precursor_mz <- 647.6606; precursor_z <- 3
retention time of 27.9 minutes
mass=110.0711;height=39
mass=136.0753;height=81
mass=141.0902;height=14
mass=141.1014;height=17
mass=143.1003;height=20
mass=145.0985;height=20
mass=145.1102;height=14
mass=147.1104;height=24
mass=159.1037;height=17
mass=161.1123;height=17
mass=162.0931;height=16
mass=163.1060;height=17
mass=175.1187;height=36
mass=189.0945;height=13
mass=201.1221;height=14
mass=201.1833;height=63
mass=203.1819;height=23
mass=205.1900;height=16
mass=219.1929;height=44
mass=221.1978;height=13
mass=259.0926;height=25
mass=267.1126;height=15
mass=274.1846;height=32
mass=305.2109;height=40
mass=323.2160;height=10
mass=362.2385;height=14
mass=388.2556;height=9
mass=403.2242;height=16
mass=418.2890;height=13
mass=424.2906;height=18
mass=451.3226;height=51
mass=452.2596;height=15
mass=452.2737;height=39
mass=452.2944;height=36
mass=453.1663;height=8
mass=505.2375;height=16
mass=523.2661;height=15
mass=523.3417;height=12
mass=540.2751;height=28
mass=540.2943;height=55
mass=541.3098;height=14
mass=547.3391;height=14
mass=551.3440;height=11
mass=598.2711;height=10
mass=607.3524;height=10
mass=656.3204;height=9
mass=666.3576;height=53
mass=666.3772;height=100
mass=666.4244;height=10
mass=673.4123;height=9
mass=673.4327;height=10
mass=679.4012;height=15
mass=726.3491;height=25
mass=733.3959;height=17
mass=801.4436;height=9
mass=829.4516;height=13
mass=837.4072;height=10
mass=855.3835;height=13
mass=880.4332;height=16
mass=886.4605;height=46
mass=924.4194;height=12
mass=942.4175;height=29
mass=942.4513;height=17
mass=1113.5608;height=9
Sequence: (itraq8)-FVDYGLSEADHEVR
Posterior probability: 99%
Modifications: an iTRAQ 8-plex tag on the N-terminus | Chemical formula: C79[13C]7H129N22[15N]O28 | Calculated monoisotopic mass: 1939.9583 Da | Error: +0.9 ppm | Species: Arachis hypogaea
Peak labels: 175.1187 y1 | 274.1846 y2 | 403.2242 y3 | 540.2943 y4 | 726.3491 y6 | 855.3835 y7 | 942.4175 y8 | 452.2737 b1 | 551.3440 b2 | 666.3772 b3 | 829.4516 b4 | 886.4605 b5 | 523.2661 y4-NH3 | 924.4194 y8-H2O | 424.2906 a1 | 523.3417 a2 | 801.4436 a4 | 453.1663 EADH internal | 110.0711 imm. H | 136.0753 imm. Y | 305.2109 intact tag

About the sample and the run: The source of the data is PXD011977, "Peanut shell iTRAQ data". Source organism: Arachis hypogaea. Sample conditions: run type: fraction series; material: shell; extract: high-pH reversed-phase peptide fraction; itraq channels: mixed treatment conditions. The proteins were cleaved with trypsin. For these measurements the instrument was TripleTOF 5600.